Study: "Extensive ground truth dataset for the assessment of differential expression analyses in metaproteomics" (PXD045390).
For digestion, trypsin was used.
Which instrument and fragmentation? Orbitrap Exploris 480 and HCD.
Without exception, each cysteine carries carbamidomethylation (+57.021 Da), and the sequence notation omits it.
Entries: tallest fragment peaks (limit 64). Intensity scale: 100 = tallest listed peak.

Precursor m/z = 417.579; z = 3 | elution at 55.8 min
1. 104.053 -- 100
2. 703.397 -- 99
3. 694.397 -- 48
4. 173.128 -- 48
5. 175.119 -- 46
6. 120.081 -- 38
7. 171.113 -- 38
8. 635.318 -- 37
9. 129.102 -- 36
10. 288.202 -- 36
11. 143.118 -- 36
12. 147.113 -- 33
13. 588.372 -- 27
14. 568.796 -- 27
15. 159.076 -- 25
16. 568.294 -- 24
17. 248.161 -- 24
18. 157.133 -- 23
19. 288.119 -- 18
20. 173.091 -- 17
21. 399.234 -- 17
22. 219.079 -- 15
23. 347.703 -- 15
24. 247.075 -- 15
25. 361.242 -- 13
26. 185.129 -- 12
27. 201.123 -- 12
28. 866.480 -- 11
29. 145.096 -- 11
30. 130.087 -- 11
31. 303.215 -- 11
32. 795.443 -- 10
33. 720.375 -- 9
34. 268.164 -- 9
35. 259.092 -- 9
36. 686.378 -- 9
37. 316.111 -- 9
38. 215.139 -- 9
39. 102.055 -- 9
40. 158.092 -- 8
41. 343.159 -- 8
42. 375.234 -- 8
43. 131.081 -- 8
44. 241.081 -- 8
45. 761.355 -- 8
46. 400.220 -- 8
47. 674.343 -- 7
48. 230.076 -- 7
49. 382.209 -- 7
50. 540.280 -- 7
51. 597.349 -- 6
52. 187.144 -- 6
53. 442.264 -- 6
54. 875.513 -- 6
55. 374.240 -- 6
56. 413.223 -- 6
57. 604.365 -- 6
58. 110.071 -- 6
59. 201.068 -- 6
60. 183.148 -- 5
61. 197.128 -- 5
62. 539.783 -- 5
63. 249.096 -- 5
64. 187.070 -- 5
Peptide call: VALTATPALHTR
Confidence: 99%
Lower-ranked matches: none
Formula: C55H95N17O16
Monoisotopic mass: 1249.7143 Da
Backbone bonds with an ion: 7 of 11
Observed mass: 1249.715 Da
Annotated peaks:
- 694.397: y6
- 175.119: y1
- 171.113: b2
- 143.118: a2
- 347.703: y6^2
- 866.480: y8
- 795.443: y7
- 158.092: y1-17
- 597.349: y5
- 413.223: y3
- 110.071: immonium H